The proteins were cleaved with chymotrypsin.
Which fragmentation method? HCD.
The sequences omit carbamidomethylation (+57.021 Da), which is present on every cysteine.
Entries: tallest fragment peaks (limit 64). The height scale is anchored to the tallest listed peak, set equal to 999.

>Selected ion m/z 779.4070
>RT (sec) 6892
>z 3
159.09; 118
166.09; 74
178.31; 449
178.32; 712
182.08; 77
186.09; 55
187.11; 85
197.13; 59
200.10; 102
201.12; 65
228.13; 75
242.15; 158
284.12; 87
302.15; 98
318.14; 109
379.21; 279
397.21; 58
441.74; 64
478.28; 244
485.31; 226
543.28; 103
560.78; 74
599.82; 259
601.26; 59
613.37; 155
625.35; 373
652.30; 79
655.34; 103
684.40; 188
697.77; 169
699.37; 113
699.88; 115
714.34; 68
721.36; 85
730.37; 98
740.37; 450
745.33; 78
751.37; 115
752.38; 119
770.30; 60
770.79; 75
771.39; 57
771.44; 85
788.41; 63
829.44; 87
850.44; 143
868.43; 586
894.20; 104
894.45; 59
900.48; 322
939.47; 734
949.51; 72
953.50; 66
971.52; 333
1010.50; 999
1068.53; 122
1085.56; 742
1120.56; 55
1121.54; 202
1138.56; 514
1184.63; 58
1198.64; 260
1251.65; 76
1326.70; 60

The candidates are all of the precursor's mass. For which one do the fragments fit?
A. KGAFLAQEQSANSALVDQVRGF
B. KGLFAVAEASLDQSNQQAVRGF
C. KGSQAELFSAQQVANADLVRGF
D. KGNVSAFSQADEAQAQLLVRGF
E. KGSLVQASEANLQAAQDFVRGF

E - KGSLVQASEANLQAAQDFVRGF. Totals of matched b and y ions: 4 for A, 4 for B, 3 for C, 3 for D and 22 for E.

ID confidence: very high, 99%
Fragment ions: y9 (1010.50), b11 (1085.56), y8 (939.47), y7 (868.43), y10 (1138.56), y6 (740.37), y5 (625.35), b10 (971.52), b9 (900.48), y3 (379.21), b12 (1198.64), b12++ (599.82), y4 (478.28), b5 (485.31), y10-NH3 (1121.54), b7 (684.40), int(LQ) (242.15), b6 (613.37), b11-NH3 (1068.53), b14++ 13C (699.88), b14++ (699.37), b11++ (543.28), b13-NH3++ (655.34), int(QA) (200.10), b8 (771.44), y11 (1251.65), int(VQ) (228.13), y10-H2O++ (560.78), y1 (166.09), b10-H2O (953.50), int(SL) (201.12), b9-H2O++ (441.74), b13 (1326.70), y10-H2O (1120.56), int(AN) (186.09)